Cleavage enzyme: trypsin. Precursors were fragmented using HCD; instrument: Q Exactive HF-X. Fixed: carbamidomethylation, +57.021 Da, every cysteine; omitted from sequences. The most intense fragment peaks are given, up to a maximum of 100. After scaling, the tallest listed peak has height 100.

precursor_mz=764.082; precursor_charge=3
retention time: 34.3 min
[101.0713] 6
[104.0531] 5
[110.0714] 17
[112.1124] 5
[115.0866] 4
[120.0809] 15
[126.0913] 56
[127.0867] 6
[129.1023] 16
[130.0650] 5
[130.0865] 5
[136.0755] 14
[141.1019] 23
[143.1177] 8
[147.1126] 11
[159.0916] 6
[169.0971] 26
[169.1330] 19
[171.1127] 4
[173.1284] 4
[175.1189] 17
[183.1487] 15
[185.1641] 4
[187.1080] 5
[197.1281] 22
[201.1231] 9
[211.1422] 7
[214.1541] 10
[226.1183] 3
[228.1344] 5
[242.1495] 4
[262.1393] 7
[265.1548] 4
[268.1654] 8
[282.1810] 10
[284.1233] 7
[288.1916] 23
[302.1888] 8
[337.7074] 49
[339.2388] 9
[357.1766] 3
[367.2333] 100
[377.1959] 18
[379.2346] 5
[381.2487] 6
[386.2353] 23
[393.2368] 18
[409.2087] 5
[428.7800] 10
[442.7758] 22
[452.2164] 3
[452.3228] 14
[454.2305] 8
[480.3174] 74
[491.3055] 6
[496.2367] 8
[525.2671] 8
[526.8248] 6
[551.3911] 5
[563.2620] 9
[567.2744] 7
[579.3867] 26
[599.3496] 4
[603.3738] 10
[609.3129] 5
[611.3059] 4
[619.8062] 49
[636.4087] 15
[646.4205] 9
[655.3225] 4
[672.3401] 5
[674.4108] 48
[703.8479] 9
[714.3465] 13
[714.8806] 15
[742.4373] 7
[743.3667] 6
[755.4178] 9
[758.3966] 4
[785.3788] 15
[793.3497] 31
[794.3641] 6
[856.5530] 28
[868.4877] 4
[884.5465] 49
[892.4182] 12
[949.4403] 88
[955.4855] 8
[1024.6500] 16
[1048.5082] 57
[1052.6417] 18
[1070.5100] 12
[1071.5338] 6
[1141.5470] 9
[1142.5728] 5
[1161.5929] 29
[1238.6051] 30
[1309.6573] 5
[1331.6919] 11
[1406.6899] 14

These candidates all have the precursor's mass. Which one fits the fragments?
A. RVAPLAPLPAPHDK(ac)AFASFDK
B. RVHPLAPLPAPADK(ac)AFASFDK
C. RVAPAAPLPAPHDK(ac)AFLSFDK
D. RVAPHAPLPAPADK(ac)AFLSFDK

Answer: B
Match counts for b and y ions: 9 for A, 27 for B, 5 for C and 5 for D.

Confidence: confident
Peaks accounted for:
- y1, 147.1126
- y2, 262.1393
- y3, 409.2087
- y4, 496.2367
- y5, 567.2744
- y6, 714.3465
- y7, 785.3788
- y8, 955.4855
- y9, 1070.5100
- y10, 1141.5470
- y11, 1238.6051
- y11^2, 619.8062
- y12, 1309.6573
- y12^2, 655.3225
- y13, 1406.6899
- y13^2, 703.8479
- b3, 393.2368
- b5, 603.3738
- b5^2, 302.1888
- b6, 674.4108
- b6^2, 337.7074
- b7^2, 386.2353
- b8, 884.5465
- b8^2, 442.7758
- b9^2, 491.3055
- b10, 1052.6417
- b10^2, 526.8248
- y1-H2O, 129.1023
- y1-NH3, 130.0865
- b2-NH3^2, 120.0809
- a8, 856.5530
- precursor-NH3^3, 758.3966
- int PLA, 282.1810
- int PAD, 284.1233
- int ADK(ac), 357.1766
- int PLAP, 379.2346
- int PAPAD, 452.2164
- int PADK(ac), 454.2305
- int PADK(ac)A, 525.2671
- immonium H, 110.0714
- immonium K(ac)-NH3, 126.0913
- immonium K(ac), 143.1177